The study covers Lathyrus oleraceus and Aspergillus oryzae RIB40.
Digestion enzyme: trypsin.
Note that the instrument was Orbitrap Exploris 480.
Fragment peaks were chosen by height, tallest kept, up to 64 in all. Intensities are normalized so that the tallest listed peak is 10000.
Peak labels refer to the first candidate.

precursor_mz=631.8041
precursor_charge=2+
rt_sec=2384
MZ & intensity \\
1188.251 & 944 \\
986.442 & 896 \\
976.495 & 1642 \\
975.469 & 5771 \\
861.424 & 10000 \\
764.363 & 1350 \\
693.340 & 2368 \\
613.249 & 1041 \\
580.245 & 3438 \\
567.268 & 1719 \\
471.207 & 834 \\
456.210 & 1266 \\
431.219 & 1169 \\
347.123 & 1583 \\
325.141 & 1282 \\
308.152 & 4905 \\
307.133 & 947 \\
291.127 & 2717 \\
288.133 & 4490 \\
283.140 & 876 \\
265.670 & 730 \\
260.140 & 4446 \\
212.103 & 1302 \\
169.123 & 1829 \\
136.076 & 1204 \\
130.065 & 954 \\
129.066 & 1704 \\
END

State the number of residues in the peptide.
Residues: 11.

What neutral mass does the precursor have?
In daltons, 1261.594, from (m/z − 1.00728) × 2.

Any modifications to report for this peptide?
The answer is yes: carbamidomethylation on C10.

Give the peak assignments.
580.245 -> y5 | 693.340 -> y6 | 764.363 -> y7 | 861.424 -> y8 | 431.219 -> y8^2 | 975.469 -> y9 | 288.133 -> b2 | 260.140 -> a2 | 212.103 -> int. NP | 283.140 -> int. NPA

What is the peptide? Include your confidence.
1. TWNPAIGSTC[Carbamidomethyl]R	0.99

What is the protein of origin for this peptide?
DNA, SC103 (AO090103000216, Q2TYJ8, Aspergillus oryzae), residues 252 to 262.

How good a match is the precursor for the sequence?
The theoretical m/z is 631.8010, which gives an error of +5.0 ppm.

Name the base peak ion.
Peak at m/z 861.424, assigned y8: the last 8 residues (PAIGSTCR), charge 1+.